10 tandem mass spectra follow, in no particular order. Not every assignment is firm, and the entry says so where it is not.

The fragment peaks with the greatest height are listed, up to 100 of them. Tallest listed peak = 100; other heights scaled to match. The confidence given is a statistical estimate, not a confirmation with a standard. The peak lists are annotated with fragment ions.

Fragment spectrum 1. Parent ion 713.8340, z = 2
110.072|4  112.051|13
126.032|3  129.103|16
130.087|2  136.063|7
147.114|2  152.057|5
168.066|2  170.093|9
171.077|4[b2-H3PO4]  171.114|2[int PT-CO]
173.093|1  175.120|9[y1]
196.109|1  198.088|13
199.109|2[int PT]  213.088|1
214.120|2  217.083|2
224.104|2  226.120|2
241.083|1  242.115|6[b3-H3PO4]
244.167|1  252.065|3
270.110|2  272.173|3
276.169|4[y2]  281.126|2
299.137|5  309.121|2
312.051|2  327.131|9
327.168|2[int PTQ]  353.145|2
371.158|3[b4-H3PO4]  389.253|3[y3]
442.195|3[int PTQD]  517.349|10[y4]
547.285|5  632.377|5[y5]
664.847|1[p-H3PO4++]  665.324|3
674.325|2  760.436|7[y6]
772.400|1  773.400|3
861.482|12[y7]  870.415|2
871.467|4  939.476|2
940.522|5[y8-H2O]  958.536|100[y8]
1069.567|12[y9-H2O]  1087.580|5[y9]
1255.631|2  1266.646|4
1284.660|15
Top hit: TS[Phospho]AEPTQDKLTR (prob. 0.70); alternatively T[Phospho]SAEPTQDKLTR (prob. 0.30)
The doubt is over which residue is modified.

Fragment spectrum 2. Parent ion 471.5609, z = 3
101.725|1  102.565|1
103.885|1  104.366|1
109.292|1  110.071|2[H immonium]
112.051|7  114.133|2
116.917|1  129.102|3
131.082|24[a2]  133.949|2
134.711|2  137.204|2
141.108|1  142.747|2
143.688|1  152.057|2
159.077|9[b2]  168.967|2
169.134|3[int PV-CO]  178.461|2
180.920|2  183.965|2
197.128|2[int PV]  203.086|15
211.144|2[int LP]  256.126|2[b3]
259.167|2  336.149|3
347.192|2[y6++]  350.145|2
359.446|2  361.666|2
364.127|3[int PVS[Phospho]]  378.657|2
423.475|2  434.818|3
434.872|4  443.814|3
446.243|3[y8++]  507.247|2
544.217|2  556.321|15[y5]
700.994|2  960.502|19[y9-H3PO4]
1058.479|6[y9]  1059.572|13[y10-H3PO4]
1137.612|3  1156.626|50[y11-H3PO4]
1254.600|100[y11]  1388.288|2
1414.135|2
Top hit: SAPVS[Phospho]PTHGLPNR (prob. 0.98)
Intensity explained: 73%
Bonds covered: 6 of 12
Species: Exaiptasia diaphana
Order not shown by the fragments: S1-A2, P6-T7, G9-R13

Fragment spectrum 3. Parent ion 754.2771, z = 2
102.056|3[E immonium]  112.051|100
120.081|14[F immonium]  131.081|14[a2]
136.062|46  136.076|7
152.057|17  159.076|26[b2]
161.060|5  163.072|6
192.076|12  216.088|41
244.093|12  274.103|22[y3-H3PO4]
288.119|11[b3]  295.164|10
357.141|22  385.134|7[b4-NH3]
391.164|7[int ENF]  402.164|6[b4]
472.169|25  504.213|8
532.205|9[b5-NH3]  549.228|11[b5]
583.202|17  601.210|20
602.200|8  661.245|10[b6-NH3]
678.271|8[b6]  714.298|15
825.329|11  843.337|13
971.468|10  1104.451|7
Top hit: SAENFEIEDTS[Phospho]DA (prob. 0.90); alternatively SAENFEIEDT[Phospho]SDA (prob. 0.10)
The doubt is over which residue is modified.
Intensity explained: 27%
Bonds covered: 5 of 12
Order not shown by the fragments: S1-A2, I7-A13

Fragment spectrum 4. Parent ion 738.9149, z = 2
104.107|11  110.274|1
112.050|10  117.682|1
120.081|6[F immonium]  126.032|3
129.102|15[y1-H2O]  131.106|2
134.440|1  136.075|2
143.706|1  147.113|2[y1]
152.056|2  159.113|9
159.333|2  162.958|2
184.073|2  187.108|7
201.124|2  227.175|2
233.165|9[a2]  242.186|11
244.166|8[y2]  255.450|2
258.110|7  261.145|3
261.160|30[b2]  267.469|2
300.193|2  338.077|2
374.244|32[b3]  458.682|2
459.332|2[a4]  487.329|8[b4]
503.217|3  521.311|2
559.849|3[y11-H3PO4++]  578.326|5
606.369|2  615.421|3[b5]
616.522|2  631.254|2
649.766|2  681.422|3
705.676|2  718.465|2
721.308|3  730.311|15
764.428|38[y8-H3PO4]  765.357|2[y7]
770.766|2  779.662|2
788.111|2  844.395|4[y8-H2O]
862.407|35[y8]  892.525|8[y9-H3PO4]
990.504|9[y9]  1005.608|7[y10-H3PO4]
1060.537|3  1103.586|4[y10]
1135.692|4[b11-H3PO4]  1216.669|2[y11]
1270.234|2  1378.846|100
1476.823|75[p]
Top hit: FLILKPTGPVS[Phospho]PK (prob. 0.90); alternatively FLILKPT[Phospho]GPVSPK (prob. 0.05)
The doubt is over which residue is modified.
Intensity explained: 55%
Bonds covered: 7 of 12
Order not shown by the fragments: F1-L2, T7-S11

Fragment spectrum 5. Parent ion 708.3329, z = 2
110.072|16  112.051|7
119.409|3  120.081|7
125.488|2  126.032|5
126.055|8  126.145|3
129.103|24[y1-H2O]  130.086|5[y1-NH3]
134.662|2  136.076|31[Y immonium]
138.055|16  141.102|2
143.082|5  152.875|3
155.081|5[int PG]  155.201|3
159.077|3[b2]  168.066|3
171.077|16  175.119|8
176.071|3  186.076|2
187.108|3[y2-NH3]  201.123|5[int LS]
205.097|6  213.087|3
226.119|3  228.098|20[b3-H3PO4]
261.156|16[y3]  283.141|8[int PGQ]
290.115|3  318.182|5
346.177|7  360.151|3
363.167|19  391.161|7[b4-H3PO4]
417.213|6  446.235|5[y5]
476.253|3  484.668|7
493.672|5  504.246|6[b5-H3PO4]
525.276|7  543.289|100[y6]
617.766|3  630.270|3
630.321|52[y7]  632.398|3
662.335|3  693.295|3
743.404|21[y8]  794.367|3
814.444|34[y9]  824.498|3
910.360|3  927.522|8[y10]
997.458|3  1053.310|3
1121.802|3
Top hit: TGS[Phospho]YLALSPGQGGK (prob. 0.98)
Intensity explained: 61%
Bonds covered: 8 of 13
Species: Exaiptasia diaphana
Order not shown by the fragments: T1-G2, S3-Y4, G10-Q11, G12-K14

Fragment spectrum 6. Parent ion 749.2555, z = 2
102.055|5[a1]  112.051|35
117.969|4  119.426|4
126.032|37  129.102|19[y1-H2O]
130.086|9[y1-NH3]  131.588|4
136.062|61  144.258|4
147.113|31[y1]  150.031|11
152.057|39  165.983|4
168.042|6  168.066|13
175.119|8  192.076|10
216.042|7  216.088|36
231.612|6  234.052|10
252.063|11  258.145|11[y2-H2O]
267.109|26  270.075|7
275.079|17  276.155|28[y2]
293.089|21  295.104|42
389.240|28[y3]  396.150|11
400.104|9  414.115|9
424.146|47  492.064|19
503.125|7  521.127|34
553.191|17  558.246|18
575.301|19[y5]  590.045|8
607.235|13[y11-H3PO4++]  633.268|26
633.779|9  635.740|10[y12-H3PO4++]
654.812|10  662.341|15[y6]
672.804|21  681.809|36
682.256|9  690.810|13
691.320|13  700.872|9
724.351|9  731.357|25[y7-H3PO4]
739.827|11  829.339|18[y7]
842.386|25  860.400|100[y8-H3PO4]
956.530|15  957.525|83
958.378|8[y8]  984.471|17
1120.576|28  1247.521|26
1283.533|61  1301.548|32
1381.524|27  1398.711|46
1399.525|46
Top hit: EGS[Phospho]GEES[Phospho]SGELEK (prob. 0.95)
Intensity explained: 22%
Bonds covered: 7 of 12
Species: Exaiptasia diaphana
Order not shown by the fragments: E1-E5, G9-E10

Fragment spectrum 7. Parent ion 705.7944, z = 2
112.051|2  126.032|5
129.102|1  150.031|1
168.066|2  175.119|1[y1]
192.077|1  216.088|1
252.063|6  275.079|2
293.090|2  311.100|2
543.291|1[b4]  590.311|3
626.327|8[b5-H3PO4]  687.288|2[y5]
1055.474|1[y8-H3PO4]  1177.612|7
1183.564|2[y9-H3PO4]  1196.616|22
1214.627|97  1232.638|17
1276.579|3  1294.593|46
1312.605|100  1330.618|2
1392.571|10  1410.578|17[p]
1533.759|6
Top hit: EKERT[Phospho]PS[Phospho]FTR (prob. 0.65); alternatively EKERT[Phospho]PSFT[Phospho]R (prob. 0.25)
The doubt is over which residue is modified.
Species: Exaiptasia diaphana

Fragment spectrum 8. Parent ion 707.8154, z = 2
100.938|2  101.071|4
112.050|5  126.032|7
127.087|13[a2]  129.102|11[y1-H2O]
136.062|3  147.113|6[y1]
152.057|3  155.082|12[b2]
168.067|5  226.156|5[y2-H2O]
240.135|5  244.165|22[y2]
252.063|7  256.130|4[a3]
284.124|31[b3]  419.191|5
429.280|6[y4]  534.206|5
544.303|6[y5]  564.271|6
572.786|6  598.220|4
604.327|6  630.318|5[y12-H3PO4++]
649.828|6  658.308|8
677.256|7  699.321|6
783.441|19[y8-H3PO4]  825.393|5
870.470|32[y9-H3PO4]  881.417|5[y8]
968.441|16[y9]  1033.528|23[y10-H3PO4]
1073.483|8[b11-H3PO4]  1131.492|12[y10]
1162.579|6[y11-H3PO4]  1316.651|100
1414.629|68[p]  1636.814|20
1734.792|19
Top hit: GPEYSGS[Phospho]IDGKPK (prob. 0.99)
Intensity explained: 56%
Bonds covered: 8 of 12
Species: Exaiptasia diaphana
Order not shown by the fragments: G1-P2, G6-I8, G10-K11

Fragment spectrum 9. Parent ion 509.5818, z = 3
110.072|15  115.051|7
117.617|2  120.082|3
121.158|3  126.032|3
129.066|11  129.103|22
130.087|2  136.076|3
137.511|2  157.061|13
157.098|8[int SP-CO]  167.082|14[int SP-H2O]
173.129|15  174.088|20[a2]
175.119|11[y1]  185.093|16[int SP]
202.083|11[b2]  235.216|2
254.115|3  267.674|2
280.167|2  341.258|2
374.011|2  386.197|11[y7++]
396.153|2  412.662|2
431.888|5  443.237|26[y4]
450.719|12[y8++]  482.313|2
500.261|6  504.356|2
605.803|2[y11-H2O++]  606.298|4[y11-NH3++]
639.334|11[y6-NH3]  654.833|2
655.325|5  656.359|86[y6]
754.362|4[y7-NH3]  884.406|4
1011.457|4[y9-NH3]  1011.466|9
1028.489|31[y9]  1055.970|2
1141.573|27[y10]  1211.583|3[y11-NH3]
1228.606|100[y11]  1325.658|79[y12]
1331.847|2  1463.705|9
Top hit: NSPSIQEDGRPNGR (prob. 0.99)
Intensity explained: 74%
Bonds covered: 9 of 13
Order not shown by the fragments: N1-S2, G9-R10, P11-G13

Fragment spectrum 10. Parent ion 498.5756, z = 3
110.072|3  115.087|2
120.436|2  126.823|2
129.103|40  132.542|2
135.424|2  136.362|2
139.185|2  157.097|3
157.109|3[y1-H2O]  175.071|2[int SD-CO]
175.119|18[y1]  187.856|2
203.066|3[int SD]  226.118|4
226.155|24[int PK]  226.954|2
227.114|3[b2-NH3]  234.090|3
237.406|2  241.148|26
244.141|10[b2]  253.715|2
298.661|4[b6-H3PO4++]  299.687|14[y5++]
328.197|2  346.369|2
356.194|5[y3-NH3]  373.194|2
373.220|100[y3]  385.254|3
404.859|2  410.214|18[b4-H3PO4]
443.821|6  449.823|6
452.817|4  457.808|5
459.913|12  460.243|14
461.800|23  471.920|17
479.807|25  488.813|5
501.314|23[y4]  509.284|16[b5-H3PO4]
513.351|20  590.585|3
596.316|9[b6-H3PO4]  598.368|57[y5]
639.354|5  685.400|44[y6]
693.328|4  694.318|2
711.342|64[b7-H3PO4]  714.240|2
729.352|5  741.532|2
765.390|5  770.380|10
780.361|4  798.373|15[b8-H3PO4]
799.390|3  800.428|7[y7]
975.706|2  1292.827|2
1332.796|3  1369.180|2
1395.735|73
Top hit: RSPS[Phospho]VSDSPKPTR (prob. 0.90); alternatively RSPSVS[Phospho]DSPKPTR (prob. 0.05)
The doubt is over which residue is modified.
Intensity explained: 54%
Bonds covered: 7 of 12
Order not shown by the fragments: R1-S2, P3-S6, P11-T12

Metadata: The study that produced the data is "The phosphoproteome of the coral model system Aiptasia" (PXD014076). The sample was taken from Exaiptasia diaphana. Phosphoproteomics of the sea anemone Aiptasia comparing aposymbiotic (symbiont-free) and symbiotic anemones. Proteolytic enzyme: trypsin. Processing: isotope clusters collapsed and converted to charge 1; other peaks left as measured.